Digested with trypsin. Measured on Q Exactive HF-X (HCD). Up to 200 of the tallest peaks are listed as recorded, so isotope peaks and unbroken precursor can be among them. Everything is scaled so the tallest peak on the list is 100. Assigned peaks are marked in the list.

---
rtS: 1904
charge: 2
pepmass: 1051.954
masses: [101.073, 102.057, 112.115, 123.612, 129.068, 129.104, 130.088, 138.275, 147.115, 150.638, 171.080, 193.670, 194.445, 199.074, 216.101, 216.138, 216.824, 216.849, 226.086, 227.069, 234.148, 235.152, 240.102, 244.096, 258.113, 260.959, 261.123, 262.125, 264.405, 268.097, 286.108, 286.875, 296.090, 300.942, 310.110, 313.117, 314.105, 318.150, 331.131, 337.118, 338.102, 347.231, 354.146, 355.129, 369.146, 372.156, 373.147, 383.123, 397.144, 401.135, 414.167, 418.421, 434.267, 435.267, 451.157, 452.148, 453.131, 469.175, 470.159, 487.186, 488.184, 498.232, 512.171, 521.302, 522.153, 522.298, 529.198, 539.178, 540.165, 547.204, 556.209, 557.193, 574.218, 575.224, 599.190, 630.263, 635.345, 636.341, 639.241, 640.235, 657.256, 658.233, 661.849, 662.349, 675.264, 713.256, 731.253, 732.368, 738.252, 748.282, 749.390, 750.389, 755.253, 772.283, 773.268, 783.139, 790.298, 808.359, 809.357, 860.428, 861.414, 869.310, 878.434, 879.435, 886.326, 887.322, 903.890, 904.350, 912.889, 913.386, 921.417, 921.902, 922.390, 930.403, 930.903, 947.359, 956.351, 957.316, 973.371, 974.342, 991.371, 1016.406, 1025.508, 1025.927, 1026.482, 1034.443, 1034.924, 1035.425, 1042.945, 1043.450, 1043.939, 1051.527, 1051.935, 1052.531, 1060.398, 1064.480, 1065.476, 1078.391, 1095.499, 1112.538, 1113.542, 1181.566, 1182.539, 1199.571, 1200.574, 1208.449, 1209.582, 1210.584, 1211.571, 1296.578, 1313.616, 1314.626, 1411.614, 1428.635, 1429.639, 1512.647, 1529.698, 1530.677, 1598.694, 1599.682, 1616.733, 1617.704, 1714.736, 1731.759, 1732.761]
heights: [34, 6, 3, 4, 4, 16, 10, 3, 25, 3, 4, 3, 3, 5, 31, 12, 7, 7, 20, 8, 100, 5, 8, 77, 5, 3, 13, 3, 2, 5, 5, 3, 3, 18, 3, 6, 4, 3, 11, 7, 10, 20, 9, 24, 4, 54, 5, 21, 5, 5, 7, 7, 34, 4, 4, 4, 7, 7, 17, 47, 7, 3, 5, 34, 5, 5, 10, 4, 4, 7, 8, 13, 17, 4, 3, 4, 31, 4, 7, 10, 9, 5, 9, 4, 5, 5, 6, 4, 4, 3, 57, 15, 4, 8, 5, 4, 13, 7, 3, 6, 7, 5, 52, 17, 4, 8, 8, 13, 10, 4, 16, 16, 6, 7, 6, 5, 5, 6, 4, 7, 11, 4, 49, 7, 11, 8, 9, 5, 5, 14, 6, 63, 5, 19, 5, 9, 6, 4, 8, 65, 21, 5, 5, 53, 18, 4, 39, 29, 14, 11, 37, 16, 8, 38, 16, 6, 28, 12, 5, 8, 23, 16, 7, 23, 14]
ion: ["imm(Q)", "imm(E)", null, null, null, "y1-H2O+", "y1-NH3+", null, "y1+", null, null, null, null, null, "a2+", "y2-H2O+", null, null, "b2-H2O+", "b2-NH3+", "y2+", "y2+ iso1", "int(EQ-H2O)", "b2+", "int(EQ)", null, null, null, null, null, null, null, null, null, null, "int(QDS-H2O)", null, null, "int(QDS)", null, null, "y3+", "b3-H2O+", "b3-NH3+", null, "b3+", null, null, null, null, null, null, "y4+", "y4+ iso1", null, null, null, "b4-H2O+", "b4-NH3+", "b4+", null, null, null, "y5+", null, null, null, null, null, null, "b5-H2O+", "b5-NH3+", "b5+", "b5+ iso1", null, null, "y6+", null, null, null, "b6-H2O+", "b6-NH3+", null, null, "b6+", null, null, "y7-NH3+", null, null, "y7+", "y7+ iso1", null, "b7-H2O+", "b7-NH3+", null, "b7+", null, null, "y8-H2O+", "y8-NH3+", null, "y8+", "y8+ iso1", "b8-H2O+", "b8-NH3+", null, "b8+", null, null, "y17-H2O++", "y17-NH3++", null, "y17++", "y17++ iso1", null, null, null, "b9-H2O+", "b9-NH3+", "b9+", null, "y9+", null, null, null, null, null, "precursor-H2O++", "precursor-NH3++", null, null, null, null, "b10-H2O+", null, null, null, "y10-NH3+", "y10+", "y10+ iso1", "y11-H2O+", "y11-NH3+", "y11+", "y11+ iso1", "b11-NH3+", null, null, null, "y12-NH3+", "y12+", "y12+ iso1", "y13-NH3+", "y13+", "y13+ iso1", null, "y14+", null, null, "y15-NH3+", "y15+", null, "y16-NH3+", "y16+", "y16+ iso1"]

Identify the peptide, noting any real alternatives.
NEQDSTDNSSFENNSSISK
Conf.: 99%

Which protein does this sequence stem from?
Chromosomal replication initiator protein DnaA (dnaA, A0AAW9K941, Carnobacterium maltaromaticum), residues 82 to 100.

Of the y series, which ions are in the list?
y1, y2, y3, y4, y5, y6, y7, y8, y9, y10, y11, y12, y13, y14, y15, y16 and y17.

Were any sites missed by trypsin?
Missed sites: 0.

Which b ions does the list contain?
b2, b3, b4, b5, b6, b7, b8 and b9.